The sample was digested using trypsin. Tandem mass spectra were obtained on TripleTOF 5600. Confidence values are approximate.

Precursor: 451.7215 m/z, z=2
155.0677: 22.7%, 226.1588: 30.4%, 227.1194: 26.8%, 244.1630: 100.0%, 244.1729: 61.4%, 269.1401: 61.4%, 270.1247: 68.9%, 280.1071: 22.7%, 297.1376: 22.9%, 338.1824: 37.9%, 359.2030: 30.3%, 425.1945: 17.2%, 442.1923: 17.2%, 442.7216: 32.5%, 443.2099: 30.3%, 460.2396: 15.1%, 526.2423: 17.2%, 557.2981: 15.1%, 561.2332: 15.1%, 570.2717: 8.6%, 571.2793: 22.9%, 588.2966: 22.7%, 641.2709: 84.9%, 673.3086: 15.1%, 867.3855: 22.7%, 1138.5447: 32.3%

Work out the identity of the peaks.
- 244.1630: y2
- 641.2709: b5-H2O
- 442.7216: precursor-H2O^2+
- 443.2099: b3
- 297.1376: b2-H2O
- 571.2793: y5-NH3
- 588.2966: y5
- 425.1945: b3-H2O
- 442.1923: int(QTDP)
- 526.2423: b4-H2O
- 460.2396: y4

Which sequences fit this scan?
QWQTDPK
Posterior probability: 0.95

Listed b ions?
b3.

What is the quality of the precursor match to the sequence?
Theoretical m/z 451.7220; mass error -1.0 ppm.